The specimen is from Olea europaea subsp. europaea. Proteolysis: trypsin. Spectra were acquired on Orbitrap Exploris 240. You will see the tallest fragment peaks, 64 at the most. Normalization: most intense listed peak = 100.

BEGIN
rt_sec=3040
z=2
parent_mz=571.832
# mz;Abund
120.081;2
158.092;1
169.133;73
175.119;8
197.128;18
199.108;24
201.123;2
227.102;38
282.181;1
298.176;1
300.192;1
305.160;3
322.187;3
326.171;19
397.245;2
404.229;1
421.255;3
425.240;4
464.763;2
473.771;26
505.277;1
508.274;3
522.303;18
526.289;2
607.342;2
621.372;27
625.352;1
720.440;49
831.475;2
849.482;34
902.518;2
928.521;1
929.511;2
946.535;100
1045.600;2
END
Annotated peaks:
- Imm-F, 120.08
- y1-NH3, 158.09
- a2, 169.13
- y1, 175.12
- b2, 197.13
- internal PE-CO, 199.11
- internal VT, 201.12
- internal PE, 227.10
- internal VVT-H2O, 282.18
- internal VVT, 300.19
- y2-NH3, 305.16
- y2, 322.19
- internal VPE, 326.17
- y3-NH3, 404.23
- y3, 421.26
- y7²⁺, 425.24
- y8-H2O²⁺, 464.76
- y8²⁺, 473.77
- y4-NH3, 505.28
- y4, 522.30
- internal PEVVT, 526.29
- internal PEVVTV, 625.35
- y6, 720.44
- y7-H2O, 831.48
- y7, 849.48
- y8-H2O, 928.52
- y8-NH3, 929.51
- y8, 946.54
- y9, 1045.60
Likeliest peptide: PVPEVVTVFR (near certain, 99%)
Monoisotopic mass: 1141.6495 Da
Explained intensity: 92%
Measured neutral mass: 1141.649 Da
Peptide ends: one end was not made by the enzyme
Order not shown by the fragments: none